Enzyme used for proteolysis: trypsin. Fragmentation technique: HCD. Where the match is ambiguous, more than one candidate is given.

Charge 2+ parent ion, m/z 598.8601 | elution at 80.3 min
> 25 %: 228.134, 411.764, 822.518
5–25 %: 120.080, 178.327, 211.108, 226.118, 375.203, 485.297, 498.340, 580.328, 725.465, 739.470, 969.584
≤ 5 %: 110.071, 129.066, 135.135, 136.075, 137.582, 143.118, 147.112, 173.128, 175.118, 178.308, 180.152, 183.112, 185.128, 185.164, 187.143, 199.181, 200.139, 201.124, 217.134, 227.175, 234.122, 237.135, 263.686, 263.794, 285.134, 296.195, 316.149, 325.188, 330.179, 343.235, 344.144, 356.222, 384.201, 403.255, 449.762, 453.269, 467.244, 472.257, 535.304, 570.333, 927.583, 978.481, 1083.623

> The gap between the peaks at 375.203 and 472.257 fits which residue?
Measured gap 97.054 versus residue mass 97.053: a match to proline (P).

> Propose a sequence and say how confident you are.
LNFPQVPLIR
Confidence: confident, 99%
Not ruled out: none in contention

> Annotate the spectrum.
Imm-F: 120.08
y1: 175.12
internal-LI-28: 199.18
a2: 200.14
b2-17: 211.11
internal-PQ: 226.12
internal-LI: 227.18
b2: 228.13
internal-PQV: 325.19
b3: 375.20
y7-17^2: 403.26
y7^2: 411.76
b4: 472.26
y8^2: 485.30
y4: 498.34
y6: 725.47
y7: 822.52
y8: 969.58
y9: 1083.62

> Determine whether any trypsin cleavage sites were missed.
It has none.

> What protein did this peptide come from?
WD repeat protein YBl104C-like protein (Rt10032_c15g5433, A0A511KNH1, Rhodotorula toruloides), residues 1718 to 1727 (not unique: other genes encoding it, 2).